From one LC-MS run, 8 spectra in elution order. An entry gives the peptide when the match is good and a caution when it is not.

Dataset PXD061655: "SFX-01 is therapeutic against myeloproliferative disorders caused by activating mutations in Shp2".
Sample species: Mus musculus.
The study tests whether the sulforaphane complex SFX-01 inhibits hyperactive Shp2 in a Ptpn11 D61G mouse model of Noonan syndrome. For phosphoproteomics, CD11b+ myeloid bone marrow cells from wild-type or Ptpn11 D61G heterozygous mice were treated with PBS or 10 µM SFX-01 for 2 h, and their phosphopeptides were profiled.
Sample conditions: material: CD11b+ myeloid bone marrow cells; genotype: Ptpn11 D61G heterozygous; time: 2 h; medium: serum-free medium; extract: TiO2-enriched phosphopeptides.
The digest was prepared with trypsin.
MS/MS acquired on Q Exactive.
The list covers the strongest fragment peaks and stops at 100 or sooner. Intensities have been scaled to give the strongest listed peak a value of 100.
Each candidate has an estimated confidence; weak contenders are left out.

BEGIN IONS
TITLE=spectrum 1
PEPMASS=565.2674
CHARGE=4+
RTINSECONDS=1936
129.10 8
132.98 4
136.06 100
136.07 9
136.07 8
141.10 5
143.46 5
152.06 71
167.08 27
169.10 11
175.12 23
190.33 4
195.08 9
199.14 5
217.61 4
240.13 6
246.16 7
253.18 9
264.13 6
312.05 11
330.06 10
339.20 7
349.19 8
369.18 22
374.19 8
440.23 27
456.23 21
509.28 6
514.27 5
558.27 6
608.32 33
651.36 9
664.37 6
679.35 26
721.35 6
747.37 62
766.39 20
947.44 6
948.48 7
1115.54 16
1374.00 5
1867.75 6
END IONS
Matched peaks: 175.12: y1 +R | 456.23: y4 +SGH | 747.37: y7 +PGH | 374.19: y7++ | 947.44: y9 +AE | 1115.54: y11 +PA | 558.27: y11++ | 369.18: b3 +RPD | 440.23: b4 +A | 608.32: b6 +PA | 679.35: b7 +A | 766.39: b8 +S | 948.48: b10-H3PO4 | 651.36: a7 | 141.10: int(AP-CO) | 169.10: int(AP) | 240.13: int(APA)
Possible peptides: {"RPDAPAASLS[+79.9663]PPAAEPGHSGHR": "almost certain"}
Matched intensity: 47%
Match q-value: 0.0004
Residues the ladder does not order: R1-D3, P5-A6, L9-P11, P12-A13, A14-E15, P16-H18, S19-H21

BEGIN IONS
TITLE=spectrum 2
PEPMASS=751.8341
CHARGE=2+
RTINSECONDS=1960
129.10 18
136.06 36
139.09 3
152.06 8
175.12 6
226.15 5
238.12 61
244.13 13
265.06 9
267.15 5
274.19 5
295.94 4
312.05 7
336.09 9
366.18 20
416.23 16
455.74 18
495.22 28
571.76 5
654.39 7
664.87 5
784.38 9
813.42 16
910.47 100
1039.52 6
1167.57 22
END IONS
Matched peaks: 175.12: y1 +R | 416.23: y4 +PSG | 813.42: y9 | 910.47: y10 +P | 455.74: y10++ | 1039.52: y11 +E | 1167.57: y13 +GA | 265.06: b2 +S[+79.9663]P | 336.09: b3 +A | 238.12: b3-H3PO4 | 366.18: b5-H3PO4 | 495.22: b6-H3PO4
Possible peptides: {"S[+79.9663]PAGAEPPSAAAPSGR": "highly likely"}
Matched intensity: 71%
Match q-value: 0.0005
Residues the ladder does not order: S1-P2, G4-A5, P8-A12, P13-G15

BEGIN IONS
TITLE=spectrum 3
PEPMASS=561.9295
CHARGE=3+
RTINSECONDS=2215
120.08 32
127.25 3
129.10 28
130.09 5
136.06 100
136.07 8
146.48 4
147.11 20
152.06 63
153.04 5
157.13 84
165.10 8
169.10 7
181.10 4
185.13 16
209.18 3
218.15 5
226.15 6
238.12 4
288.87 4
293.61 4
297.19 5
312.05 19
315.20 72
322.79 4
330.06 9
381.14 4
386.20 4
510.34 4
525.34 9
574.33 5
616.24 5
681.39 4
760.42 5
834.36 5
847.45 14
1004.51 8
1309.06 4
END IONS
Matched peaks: 147.11: y1 +K | 218.15: y2 +A | 315.20: y3 +P | 525.34: y5 +PL | 185.13: b2 +AL | 129.10: y1-H2O | 130.09: y1-NH3 | 297.19: y3-H2O | 681.39: y7-H3PO4 | 157.13: a2
Possible peptides: {"ALNAET[+79.9663]PKSS[+79.9663]PLPAK": "more likely than not", "ALNAET[+79.9663]PKS[+79.9663]SPLPAK": "less likely"}
These differ only in where the modification sits.

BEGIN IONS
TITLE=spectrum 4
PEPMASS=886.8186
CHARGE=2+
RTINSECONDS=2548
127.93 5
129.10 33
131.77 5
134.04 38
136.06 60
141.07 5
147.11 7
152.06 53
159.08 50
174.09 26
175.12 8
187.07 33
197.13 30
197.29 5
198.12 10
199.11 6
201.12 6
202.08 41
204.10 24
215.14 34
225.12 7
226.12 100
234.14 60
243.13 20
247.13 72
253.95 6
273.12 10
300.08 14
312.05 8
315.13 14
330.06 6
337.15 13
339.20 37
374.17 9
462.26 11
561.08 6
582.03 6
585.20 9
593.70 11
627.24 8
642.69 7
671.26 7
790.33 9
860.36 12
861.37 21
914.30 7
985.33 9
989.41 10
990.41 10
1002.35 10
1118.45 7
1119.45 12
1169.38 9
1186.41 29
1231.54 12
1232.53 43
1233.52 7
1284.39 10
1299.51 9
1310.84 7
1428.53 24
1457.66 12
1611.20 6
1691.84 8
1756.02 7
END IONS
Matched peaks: 134.04: y1 +D | 247.13: y2 +I | 202.08: b2 +NS | 273.12: b3 +A | 374.17: b4 +T | 671.26: b6 +C[+57.0215]H | 1002.35: b9 +SED | 1169.38: b10 +S[+79.9663] | 1284.39: b11 +D | 642.69: b11++ | 985.33: b9-NH3 | 1186.41: b11-H3PO4 | 593.70: b11-H3PO4++ | 1299.51: b12-H3PO4 | 1428.53: b13-H3PO4 | 174.09: a2
Possible peptides: {"NSATC[+57.0215]HSEDS[+79.9663]DLEID": "more likely than not", "NSATC[+57.0215]HS[+79.9663]EDSDLEID": "less likely"}
These differ only in where the modification sits.

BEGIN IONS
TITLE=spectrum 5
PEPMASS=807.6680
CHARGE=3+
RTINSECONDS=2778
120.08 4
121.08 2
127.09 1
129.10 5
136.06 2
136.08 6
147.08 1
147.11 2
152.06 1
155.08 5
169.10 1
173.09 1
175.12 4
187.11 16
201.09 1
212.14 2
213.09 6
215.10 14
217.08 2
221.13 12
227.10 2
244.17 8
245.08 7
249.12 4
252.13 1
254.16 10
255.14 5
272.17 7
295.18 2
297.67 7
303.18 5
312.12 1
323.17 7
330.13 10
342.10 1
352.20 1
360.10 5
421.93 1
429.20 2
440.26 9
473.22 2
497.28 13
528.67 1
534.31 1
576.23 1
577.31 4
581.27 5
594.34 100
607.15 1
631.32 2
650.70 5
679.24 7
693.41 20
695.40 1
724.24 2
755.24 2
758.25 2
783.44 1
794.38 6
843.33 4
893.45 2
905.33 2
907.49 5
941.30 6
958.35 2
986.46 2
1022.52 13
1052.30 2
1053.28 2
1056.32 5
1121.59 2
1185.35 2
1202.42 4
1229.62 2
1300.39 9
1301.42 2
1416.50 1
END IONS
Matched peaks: 175.12: y1 +R | 272.17: y2 +P | 440.26: y4 +PA | 497.28: y5 +G | 594.34: y6 +P | 297.67: y6++ | 693.41: y7 +V | 907.49: y9 +VD | 1022.52: y10 +D | 1121.59: y11 +V | 249.12: b2 +TF | 473.22: b4 +SH | 755.24: b6 +S[+79.9663]D | 941.30: b8 +GE | 1056.32: b9 +D | 528.67: b9++ | 1300.39: b11 +ED | 650.70: b11++ | 254.16: y2-H2O | 255.14: y2-NH3 | 577.31: y6-NH3 | 843.33: b8-H3PO4 | 958.35: b9-H3PO4 | 1202.42: b11-H3PO4 | 1416.50: b13-H3PO4 | 905.33: b16-H2O++ | 221.13: a2 | 127.09: int(PG-CO) | 155.08: int(PG) | 169.10: int(PA) | 187.11: int(DV-CO) | 215.10: int(DV) | 217.08: int(ED-CO) | 245.08: int(ED) | 252.13: int(PGP) | 323.17: int(PGPA) | 330.13: int(DVD) | 360.10: int(DED) | 429.20: int(DVDV) | 120.08: imm(F)
Possible peptides: {"TFSHS[+79.9663]DGEDEDVDVDVPGPAPR": "highly likely", "TFS[+79.9663]HSDGEDEDVDVDVPGPAPR": "less likely"}
These differ only in where the modification sits.
Matched intensity: 78%
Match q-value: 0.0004
Residues the ladder does not order: T1-F2, S3-H4, S5-D6, G7-E8, E10-D11, V14-D15, P19-A20

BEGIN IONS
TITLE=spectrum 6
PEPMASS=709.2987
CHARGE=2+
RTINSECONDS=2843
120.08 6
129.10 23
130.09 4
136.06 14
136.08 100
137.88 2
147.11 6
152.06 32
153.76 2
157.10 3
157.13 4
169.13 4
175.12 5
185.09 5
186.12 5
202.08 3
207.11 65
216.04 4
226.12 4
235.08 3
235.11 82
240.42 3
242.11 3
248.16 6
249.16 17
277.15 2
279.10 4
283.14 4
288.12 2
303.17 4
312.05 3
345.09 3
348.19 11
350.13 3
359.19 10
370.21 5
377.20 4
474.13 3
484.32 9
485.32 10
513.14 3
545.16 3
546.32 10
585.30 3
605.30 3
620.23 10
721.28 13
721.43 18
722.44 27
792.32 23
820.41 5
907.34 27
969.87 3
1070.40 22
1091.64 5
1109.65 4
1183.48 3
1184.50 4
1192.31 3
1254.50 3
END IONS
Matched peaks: 147.11: y1 +K | 248.16: y2 +T | 377.20: y3 +E | 620.23: y4 +Y[+79.9663] | 721.28: y5 +T | 792.32: y6 +A | 907.34: y7 +D | 1070.40: y8 +Y | 1183.48: y9 +L | 235.11: b2 +YA | 348.19: b3 +L | 129.10: y1-H2O | 130.09: y1-NH3 | 359.19: y3-H2O | 207.11: a2 | 249.16: int(LY-CO) | 277.15: int(LY) | 279.10: int(YD) | 288.12: int(DAT) | 345.09: int(TY[+79.9663]) | 350.13: int(YDA) | 545.16: int(ATY[+79.9663]E) | 136.08: imm(Y) | 216.04: imm(Y(ph)) | 1184.50: y9 M+1
Possible peptides: {"YALYDATY[+79.9663]ETK": "almost certain"}
Matched intensity: 67%
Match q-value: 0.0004
Residues the ladder does not order: Y1-A2

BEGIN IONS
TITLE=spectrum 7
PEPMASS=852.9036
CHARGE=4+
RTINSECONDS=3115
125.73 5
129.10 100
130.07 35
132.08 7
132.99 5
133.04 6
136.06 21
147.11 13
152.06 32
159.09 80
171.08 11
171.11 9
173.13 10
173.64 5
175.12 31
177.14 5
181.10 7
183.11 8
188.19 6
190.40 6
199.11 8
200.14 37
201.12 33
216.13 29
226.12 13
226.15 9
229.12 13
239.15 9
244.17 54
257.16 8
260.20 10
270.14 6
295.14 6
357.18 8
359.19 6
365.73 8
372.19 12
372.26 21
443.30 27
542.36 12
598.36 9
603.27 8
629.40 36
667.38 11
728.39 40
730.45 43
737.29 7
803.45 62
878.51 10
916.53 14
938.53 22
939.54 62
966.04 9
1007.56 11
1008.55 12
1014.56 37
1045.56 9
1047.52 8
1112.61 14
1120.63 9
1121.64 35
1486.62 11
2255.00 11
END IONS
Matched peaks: 147.11: y1 +K | 244.17: y2 +P | 372.26: y3 +K | 443.30: y4 +A | 542.36: y5 +V | 629.40: y6 +S | 730.45: y7 +T | 365.73: y7++ | 916.53: y8 +W | 1045.56: y9 +E | 966.04: y17++ | 1014.56: y18++ +P | 216.13: b2 +SK | 129.10: y1-H2O | 226.15: y2-H2O | 199.11: b2-NH3 | 372.19: b4-H3PO4 | 737.29: b7-H3PO4 | 359.19: int(TSVA) | 133.04: imm(C(cam)) | 159.09: imm(W)
Possible peptides: {"SKSS[+79.9663]PTS[+79.9663]PTSC[+57.0215]TPPPRPPVLEEWTSVAKPK": "about even", "SKS[+79.9663]SPTS[+79.9663]PTSC[+57.0215]TPPPRPPVLEEWTSVAKPK": "less likely", "SKSS[+79.9663]PT[+79.9663]SPTSC[+57.0215]TPPPRPPVLEEWTSVAKPK": "less likely", "SKSS[+79.9663]PTSPTSC[+57.0215]T[+79.9663]PPPRPPVLEEWTSVAKPK": "less likely"}
These differ only in where the modification sits.

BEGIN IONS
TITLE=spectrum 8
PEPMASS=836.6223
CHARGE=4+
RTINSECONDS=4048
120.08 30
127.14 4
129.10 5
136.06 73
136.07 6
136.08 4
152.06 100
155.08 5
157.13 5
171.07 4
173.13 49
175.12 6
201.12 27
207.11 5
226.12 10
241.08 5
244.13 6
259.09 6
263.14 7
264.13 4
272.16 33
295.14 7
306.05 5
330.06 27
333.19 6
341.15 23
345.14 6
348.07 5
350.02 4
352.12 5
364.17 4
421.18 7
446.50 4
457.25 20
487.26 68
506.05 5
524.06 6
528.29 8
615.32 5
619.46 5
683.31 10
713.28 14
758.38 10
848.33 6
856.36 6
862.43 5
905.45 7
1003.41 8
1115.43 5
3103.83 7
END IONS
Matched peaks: 175.12: y1 +R | 333.19: y3 +GT | 487.26: y5 +PG | 244.13: y5++ | 856.36: y8 +S[+79.9663]TT | 1003.41: y9 +F | 201.12: b2 +TV | 272.16: b3 +A | 758.38: y8-H3PO4 | 905.45: y9-H3PO4 | 173.13: a2 | 341.15: int(PQD) | 352.12: int(AIS[+79.9663]) | 120.08: imm(F) | 136.08: imm(Y)
Possible peptides: {"TVAIS[+79.9663]DAAQLPQDYC[+57.0215]TTPGGTLFS[+79.9663]TTPGGTR": "less likely", "TVAISDAAQLPQDYC[+57.0215]TT[+79.9663]PGGTLFS[+79.9663]TTPGGTR": "less likely", "TVAIS[+79.9663]DAAQLPQDYC[+57.0215]TTPGGTLFSTT[+79.9663]PGGTR": "less likely", "TVAISDAAQLPQDYC[+57.0215]TT[+79.9663]PGGTLFSTT[+79.9663]PGGTR": "less likely"}
These differ only in where the modification sits.